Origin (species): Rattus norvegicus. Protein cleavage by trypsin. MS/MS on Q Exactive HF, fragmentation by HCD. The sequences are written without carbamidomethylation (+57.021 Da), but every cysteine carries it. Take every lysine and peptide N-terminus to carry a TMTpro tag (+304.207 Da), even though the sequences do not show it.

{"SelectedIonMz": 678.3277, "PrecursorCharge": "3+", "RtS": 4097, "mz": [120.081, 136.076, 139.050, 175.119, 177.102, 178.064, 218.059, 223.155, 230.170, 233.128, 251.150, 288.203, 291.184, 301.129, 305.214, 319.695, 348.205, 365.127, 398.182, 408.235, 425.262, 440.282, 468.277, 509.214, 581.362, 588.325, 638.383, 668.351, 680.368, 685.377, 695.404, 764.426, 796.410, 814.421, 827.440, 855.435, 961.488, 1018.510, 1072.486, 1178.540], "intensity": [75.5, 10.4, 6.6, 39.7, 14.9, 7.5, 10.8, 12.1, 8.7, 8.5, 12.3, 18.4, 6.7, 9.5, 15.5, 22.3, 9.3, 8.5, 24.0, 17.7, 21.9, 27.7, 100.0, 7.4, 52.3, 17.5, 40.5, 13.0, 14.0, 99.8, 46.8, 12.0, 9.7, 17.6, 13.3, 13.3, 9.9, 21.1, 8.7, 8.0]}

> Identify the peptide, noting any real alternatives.
YIGGCCGFEPYHIR, probability 0.99

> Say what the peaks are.
468.28  b1
685.38  y5
120.08  F immonium
581.36  b2
695.40  b4
638.38  b3
175.12  y1
440.28  a1
398.18  int PYH
425.26  y3
1018.51  y8
288.20  y2
408.24  y3-NH3
814.42  y6
588.33  y4
305.21  whole tag
827.44  a5
855.44  b5
668.35  y5-NH3
251.15  int HI
223.16  int HI-CO
218.06  int GC
136.08  Y immonium
961.49  y7
796.41  y6-H2O
301.13  int YH
1072.49  b7
365.13  int CGF
1178.54  y9